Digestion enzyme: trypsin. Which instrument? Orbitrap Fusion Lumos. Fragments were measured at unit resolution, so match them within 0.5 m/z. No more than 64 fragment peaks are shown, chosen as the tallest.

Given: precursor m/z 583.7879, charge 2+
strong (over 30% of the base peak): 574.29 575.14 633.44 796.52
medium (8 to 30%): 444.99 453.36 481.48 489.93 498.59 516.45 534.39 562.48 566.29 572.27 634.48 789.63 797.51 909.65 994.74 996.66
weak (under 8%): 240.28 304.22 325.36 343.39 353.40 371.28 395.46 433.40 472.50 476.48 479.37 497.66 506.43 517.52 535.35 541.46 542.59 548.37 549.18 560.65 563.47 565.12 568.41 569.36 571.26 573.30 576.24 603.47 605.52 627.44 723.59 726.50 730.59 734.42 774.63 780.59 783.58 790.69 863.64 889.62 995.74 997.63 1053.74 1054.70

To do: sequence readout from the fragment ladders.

Converting the precursor at m/z 583.7879 (2+) to neutral mass gives 1165.561 Da.

y ladder (C-terminus first), start = water + proton (19.018):
y2 304.22: +285.20 = possibly E + R, or V + W (order not shown)
y3 433.40: +129.18 = E
y4 562.48: +129.08 = E
y5 633.44: +70.96 = A
y6 796.52: +163.08 = Y
y7 909.65: +113.13 = L/I
y8 996.66: +87.01 = S
y9 1053.74: +57.08 = G
MH+ minus the last y ion: 112.83 = L/I

b ladder (N-terminus first), start = proton (1.007):
b(n) 534.39: +533.38 = residues left unassigned
b(n) 605.52: +71.13 = A
b(n) 863.64: +258.12 = maybe E + E
Interval from the last b ion to the full peptide (MH+ less H2O): 284.92 = possibly E + R, or V + W (order not shown)

That gives LGSLYAEE[gap 285.20]; these steps do not settle the rest. L is written for L/I.

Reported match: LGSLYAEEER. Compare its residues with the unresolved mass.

285.20 Da is ER, whose residues add up to 285.144.
Its calculated mass is 1165.562 Da, and the precursor gives 1165.561.

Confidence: high, 99%
Fragment ions:
* 575.14 = precursor-H2O(2+)
* 796.52 = y_6
* 633.44 = y_5
* 562.48 = y_4
* 797.51 = y_6+i
* 489.93 = y_8-H2O(2+)
* 534.39 = b_5
* 634.48 = y_5+i
* 516.45 = b_5-H2O
* 909.65 = y_7
* 996.66 = y_8
* 433.40 = y_3
* 563.47 = y_4+i
* 1053.74 = y_9
* 605.52 = b_6
* 304.22 = y_2
* 535.35 = b_5+i
* 343.39 = a_4
* 353.40 = b_4-H2O
* 863.64 = b_8
* 506.43 = a_5
* 1054.70 = y_9+i
* 997.63 = y_8+i
* 240.28 = b_3-H2O
* 517.52 = b_5-H2O+i